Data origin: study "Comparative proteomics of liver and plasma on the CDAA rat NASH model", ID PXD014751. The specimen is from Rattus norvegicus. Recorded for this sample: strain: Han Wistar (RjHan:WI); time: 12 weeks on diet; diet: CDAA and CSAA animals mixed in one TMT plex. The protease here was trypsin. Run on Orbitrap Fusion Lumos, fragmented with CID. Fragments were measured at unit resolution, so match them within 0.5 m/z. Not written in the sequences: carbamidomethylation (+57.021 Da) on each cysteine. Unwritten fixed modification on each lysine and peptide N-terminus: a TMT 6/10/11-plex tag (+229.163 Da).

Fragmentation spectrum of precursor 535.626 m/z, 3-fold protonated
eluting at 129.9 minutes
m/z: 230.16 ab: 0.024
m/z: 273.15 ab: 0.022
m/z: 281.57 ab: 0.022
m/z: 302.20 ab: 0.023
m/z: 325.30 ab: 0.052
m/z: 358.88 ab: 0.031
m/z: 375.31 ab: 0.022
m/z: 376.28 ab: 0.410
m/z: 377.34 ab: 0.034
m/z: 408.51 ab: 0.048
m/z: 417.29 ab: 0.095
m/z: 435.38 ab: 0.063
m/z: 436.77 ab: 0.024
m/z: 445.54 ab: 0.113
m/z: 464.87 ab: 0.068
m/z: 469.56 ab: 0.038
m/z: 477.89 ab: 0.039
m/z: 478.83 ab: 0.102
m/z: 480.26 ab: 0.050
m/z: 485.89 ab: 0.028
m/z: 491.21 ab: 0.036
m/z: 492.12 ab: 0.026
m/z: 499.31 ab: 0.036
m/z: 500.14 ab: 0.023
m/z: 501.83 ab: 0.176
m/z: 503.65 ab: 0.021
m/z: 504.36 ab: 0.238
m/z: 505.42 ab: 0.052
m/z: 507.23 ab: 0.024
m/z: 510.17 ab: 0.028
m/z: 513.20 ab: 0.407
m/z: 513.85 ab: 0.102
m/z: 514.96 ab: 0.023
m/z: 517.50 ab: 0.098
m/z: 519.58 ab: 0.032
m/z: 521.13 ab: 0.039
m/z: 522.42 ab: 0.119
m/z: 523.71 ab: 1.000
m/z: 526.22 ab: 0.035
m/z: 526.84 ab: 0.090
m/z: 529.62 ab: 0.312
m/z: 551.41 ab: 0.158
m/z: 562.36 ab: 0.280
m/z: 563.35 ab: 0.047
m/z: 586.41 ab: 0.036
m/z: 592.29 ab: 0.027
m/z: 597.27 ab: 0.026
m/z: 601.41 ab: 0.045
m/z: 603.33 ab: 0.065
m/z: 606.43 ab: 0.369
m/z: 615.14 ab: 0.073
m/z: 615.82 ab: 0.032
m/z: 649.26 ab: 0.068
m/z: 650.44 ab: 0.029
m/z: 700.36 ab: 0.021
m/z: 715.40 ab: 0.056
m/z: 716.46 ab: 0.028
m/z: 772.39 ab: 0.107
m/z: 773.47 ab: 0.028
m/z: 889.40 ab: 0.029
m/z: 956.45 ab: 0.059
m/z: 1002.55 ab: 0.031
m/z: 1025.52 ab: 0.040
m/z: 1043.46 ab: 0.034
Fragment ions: 376.28 (y1+); 562.36 (y2+); 417.29 (y5++); 445.54 (y6++); 586.41 (b3+); 715.40 (b4+); 772.39 (b5+); 956.45 (b7+); 478.83 (b7++); 1043.46 (b8+); 522.42 (b8++); 1025.52 (b8-H2O+); 513.20 (b8-H2O++); 606.43 (b9-H2O++); 529.62 (parent-H2O+++); 377.34 (y1+ isotope); 563.35 (y2+ isotope); 716.46 (b4+ isotope); 773.47 (b5+ isotope)
Top candidate: LQDEGPSSWK
Probability correct: 0.99
Close rivals: none
Chemical formula: C66[13C]8H115N15[15N]2O22
Calculated monoisotopic mass: 1603.8612 Da
Intensity explained: 45%
Cleavages seen: 6 of 9
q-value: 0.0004
Protein's organism: Rattus norvegicus
Observed mass: 1603.856 Da
Order not fixed by the main ion series: L1-D3, P6-S7